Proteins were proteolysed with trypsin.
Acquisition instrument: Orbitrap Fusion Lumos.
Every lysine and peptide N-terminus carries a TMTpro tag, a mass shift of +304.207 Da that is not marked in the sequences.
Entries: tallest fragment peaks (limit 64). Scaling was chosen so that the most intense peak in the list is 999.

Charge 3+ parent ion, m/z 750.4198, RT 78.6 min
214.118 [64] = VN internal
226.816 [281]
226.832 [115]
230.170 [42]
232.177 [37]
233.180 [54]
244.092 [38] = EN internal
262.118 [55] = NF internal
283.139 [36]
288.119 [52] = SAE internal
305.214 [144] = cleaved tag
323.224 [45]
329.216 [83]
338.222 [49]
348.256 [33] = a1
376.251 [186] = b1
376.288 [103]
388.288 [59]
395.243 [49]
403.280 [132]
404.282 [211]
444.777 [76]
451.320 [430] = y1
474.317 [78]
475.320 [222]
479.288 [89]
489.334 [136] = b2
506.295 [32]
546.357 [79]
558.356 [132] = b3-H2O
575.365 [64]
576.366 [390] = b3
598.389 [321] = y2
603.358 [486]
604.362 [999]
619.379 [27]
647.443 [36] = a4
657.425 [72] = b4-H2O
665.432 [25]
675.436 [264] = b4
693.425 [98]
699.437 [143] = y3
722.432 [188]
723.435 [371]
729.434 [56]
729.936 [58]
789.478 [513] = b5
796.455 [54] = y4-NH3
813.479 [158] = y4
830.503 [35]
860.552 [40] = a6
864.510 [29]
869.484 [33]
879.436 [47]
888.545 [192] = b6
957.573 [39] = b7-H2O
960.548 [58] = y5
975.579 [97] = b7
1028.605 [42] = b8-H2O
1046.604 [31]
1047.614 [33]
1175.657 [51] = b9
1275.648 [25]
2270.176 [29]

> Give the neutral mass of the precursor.
Take the m/z, subtract 1.00728, multiply what remains by 3, and you get 2248.238 Da.

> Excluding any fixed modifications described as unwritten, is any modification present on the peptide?
No, none.

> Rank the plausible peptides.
{"ALSVNVSAENFNTFK": "very strong"}

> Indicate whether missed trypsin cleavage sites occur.
Missed sites: 0.

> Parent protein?
Protein GrpE (grpE, Q6MGQ3), residues 81 to 95.

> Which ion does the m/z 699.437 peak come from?
That's y3 at m/z 699.437, in other words the last 3 residues (TFK), charge 1+.